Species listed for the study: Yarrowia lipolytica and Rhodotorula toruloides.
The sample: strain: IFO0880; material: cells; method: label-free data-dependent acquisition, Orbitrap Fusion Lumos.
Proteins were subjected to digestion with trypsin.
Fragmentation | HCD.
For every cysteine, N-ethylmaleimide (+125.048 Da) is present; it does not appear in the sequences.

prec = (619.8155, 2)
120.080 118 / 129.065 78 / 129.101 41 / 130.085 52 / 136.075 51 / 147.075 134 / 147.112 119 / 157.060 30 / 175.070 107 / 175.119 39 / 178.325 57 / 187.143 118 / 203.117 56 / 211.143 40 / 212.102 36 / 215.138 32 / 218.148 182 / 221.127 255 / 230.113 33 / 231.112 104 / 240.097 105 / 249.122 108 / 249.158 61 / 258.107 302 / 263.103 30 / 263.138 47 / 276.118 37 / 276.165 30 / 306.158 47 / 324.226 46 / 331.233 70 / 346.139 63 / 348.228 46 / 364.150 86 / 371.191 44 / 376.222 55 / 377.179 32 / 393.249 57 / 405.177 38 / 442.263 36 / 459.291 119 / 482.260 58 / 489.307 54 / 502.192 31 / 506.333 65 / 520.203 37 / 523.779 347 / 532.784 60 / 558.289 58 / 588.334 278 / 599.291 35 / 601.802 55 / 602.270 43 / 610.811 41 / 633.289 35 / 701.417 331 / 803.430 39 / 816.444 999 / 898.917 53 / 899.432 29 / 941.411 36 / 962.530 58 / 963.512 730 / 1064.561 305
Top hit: SSTFDLEQIAK (confidence 0.99)
Modifications: none
Molecular formula: C54H87N13O20
Precursor error: -2.1 ppm
Bond coverage: 9 of 10
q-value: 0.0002
Precursor neutral mass: 1237.616 Da
Ion assignments:
m/z 147.112: y1
m/z 218.148: y2
m/z 331.233: y3
m/z 459.291: y4
m/z 588.334: y5
m/z 701.417: y6
m/z 816.444: y7
m/z 963.512: y8
m/z 482.260: y8^2+
m/z 1064.561: y9
m/z 532.784: y9^2+
m/z 175.070: b2
m/z 276.118: b3
m/z 129.101: y1-H2O
m/z 130.085: y1-NH3
m/z 442.263: y4-NH3
m/z 523.779: y9-H2O^2+
m/z 157.060: b2-H2O
m/z 258.107: b3-H2O
m/z 405.177: b4-H2O
m/z 520.203: b5-H2O
m/z 633.289: b6-H2O
m/z 147.075: a2
m/z 610.811: precursor-H2O^2+
m/z 221.127: internal-TF-CO
m/z 231.112: internal-TF-H2O
m/z 249.122: internal-TF
m/z 263.103: internal-FD
m/z 346.139: internal-TFD-H2O
m/z 364.150: internal-TFD
m/z 371.191: internal-LEQ
m/z 120.080: imm F